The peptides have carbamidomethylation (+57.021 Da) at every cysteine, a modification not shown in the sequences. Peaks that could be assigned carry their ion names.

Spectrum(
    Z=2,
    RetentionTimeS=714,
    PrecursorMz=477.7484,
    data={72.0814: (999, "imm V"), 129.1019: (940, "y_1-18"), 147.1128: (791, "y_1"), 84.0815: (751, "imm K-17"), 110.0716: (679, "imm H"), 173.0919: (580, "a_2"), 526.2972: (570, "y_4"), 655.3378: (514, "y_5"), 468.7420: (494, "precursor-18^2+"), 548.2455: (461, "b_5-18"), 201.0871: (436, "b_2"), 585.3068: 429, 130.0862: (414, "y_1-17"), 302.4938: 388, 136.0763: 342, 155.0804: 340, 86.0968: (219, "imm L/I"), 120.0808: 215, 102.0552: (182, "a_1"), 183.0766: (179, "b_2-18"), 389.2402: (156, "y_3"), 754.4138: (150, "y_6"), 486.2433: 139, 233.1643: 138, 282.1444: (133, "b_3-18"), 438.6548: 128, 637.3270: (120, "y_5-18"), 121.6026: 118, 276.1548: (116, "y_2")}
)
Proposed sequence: EAVEHLQ[Deamidated]K
Certainty: 0.99
Modifications: deamidation on Q7; Formula: C41H67N11O15; Monoisotopic mass: 953.4818 Da; Precursor mass error: +0.5 ppm; From protein: Apolipoprotein A-IV (APOA4, P06727); Location: 44-51; Protein's organism: Homo sapiens; Precursor neutral mass: 953.482 Da; Residues the ladder does not order: E1-A2

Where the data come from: The sample originates from Homo sapiens. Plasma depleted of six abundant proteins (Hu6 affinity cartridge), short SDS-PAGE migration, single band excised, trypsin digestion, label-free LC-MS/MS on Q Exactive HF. Sample conditions: material: depleted plasma; treatment: adalimumab; clinical group: axial spondyloarthritis, non-responder. Enzymatic digestion was performed using trypsin. Spectra were acquired on Q Exactive HF.